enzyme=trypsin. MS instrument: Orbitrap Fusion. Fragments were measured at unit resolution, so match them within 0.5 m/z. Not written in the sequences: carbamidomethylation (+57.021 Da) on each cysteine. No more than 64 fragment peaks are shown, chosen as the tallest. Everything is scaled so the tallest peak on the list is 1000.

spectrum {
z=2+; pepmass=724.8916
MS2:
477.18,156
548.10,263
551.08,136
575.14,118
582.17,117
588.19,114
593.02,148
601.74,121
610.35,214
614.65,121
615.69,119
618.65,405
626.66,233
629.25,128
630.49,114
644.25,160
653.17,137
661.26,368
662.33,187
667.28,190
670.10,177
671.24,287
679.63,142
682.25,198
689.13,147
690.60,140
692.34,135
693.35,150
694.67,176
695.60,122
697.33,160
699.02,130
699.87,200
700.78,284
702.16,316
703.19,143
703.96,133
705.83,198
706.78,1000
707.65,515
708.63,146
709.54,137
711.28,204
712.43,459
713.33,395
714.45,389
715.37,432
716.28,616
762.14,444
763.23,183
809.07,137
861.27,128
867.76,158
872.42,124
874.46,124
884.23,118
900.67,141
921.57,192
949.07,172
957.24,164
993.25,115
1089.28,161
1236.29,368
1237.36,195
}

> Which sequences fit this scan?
{"IVFNNVTIADTNK": 0.99}

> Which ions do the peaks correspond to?
- y4, 477.18
- y5, 548.10
- y6, 661.26
- y7, 762.14
- y8, 861.27
- y10, 1089.28
- y11, 1236.29
- y11++, 618.65
- b5, 588.19
- b6-NH3, 670.10
- b8-NH3, 884.23
- y6 isotope, 662.33
- y7 isotope, 763.23
- y11 isotope, 1237.36